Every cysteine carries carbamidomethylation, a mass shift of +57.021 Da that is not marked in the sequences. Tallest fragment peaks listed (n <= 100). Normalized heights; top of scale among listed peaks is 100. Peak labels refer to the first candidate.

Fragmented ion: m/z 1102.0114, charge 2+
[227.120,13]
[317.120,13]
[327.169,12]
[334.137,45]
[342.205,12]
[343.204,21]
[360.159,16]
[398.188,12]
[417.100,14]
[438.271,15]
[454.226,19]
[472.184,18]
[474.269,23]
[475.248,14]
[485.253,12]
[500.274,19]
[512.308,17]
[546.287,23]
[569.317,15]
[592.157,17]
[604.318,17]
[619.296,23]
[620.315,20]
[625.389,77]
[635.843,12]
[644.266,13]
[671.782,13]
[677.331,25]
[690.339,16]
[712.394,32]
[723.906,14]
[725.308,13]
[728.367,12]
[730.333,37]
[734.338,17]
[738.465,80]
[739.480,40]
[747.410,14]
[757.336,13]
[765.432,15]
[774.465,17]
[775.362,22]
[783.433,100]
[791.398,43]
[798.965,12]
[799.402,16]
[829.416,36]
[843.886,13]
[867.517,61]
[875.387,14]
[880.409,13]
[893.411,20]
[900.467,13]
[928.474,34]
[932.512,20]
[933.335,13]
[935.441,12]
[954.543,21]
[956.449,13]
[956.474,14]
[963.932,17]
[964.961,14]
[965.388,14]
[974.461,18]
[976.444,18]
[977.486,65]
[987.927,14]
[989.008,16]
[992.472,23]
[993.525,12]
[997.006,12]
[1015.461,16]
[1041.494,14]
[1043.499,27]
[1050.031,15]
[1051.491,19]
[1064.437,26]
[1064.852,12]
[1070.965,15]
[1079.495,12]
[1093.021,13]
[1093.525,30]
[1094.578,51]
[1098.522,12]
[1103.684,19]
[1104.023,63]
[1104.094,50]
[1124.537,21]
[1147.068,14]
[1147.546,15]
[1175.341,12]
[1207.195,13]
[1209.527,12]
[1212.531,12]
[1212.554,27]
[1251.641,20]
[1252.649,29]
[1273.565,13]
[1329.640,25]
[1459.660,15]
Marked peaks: y5+ = 604.32 | y8+ +PEF = 977.49 | y9+ +M[+15.9949] = 1124.54 | y16++ = 935.44 | b3+ +ADF = 334.14 | b5+ +VL = 546.29 | b6+ +M = 677.33 | b8+ +DT = 893.41 | b9+ +V = 992.47 | b10+ +S = 1079.50 | y10-CH4SO+ = 1147.55 | b8-H2O+ = 875.39 | b9-H2O+ = 974.46 | precursor-H2O++ = 1093.02 | precursor-H2O++ M+1 = 1093.53
Best hit: ADFVLMDTVSM[+15.9949]PEFMANLR, high
Mods: oxidation on M11; Formula: C96H151N23O30S3; Calculated monoisotopic mass: 2202.0159 Da; Explained intensity: 16%; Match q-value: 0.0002; Species: Homo sapiens; Measured neutral mass: 2202.008 Da

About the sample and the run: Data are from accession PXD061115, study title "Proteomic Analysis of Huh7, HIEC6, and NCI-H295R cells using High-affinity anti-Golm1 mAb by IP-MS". The specimen is from Homo sapiens. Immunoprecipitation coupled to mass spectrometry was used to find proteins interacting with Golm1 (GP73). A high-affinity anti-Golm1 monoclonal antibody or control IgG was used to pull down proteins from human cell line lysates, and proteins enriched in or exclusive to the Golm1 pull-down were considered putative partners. Conditions of this sample: strain: NCI-H295R; treatment: control IgG pull-down; extract: immunoprecipitation. Digestion enzyme: trypsin. Recorded on Bruker Daltonics timsTOF series.